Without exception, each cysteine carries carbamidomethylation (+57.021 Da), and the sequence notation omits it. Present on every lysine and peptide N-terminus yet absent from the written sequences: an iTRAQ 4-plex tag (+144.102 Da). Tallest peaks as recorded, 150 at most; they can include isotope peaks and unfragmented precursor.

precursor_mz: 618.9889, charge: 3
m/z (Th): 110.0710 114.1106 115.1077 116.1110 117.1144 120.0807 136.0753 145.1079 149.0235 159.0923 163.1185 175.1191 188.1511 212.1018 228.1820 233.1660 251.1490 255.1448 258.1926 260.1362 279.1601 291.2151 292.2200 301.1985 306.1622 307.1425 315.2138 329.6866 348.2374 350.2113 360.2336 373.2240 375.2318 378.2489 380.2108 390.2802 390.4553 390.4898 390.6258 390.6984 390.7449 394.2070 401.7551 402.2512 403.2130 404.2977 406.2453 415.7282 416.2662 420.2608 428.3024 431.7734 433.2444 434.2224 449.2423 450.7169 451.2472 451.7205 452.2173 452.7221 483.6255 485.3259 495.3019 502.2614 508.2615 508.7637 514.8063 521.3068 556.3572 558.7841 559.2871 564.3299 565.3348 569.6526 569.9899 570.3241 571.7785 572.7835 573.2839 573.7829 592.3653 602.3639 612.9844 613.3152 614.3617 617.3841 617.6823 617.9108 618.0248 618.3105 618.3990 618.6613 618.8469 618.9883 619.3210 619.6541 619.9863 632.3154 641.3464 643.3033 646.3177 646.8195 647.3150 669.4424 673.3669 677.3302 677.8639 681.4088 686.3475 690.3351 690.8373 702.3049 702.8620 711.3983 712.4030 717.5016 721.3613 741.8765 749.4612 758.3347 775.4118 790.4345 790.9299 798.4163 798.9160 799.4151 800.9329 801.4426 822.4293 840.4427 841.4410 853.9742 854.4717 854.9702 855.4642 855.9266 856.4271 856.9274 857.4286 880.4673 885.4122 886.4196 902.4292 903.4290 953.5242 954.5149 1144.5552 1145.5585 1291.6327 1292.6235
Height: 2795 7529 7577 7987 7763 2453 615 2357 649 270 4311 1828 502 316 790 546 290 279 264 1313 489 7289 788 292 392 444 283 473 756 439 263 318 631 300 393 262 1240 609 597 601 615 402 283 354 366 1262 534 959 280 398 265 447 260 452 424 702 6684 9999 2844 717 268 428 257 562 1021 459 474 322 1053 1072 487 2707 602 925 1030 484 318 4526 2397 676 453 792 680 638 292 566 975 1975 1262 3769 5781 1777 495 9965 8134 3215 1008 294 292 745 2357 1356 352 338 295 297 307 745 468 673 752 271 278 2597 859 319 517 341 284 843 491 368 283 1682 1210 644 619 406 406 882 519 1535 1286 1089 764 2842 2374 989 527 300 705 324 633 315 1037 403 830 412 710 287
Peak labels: 114.1106 = reporter | 115.1077 = reporter | 116.1110 = reporter | 117.1144 = reporter | 120.0807 = immonium F | 145.1079 = intact tag | 260.1362 = b1 | 291.2151 = y1 | 292.2200 = y1 isotope | 329.6866 = b4^2+ | 373.2240 = b2 | 394.2070 = b5^2+ | 434.2224 = y2-17 | 451.2472 = y2 | 451.7205 = b6^2+ | 502.2614 = b3 | 508.2615 = b7^2+ | 508.7637 = b7^2+ isotope | 564.3299 = y3 | 565.3348 = y3 isotope | 572.7835 = b8^2+ | 573.2839 = b8^2+ isotope | 573.7829 = b8^2+ 2nd isotope | 612.9844 = precursor-18^3+ | 613.3152 = precursor-18^3+ isotope | 618.9883 = precursor^3+ | 619.3210 = precursor^3+ isotope | 619.6541 = precursor^3+ 2nd isotope | 619.9863 = precursor^3+ 3rd isotope | 641.3464 = b4-17 | 646.3177 = b9^2+ | 646.8195 = b9^2+ isotope | 647.3150 = b9^2+ 2nd isotope | 702.8620 = b10^2+ | 711.3983 = y4 | 712.4030 = y4 isotope | 741.8765 = y10^2+ | 798.4163 = y11^2+ | 798.9160 = y11^2+ isotope | 799.4151 = y11^2+ 2nd isotope | 822.4293 = y5-18 | 840.4427 = y5 | 841.4410 = y5 isotope | 885.4122 = b6-17 | 886.4196 = b6-17 isotope | 902.4292 = b6 | 903.4290 = b6 isotope | 953.5242 = y6 | 1144.5552 = b8 | 1145.5585 = b8 isotope | 1291.6327 = b9
Call: DIEREDIEFICK (prob. 99%)
Modifications: only the fixed ones | Formula: C75[13C]6H131N19[15N]2O26S | Mass error: +0.6 ppm | Intensity explained: 60% | Backbone bonds with an ion: 11 of 11 | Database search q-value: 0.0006 | From protein: T-complex protein 1 subunit delta (CCT4, P50991) | Location: 327-338 | Species: Homo sapiens | Order not fixed by the main ion series: none

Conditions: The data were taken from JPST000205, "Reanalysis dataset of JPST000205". Sample species: Homo sapiens. Experimental condition: strain: HCT116; material: cells; health: colorectal cancer; itraq mix: metastatic clone (116, 117) vs non-metastatic parent clone (114, 115). Protein digestion was performed with trypsin. MS/MS acquired on LTQ Orbitrap Velos.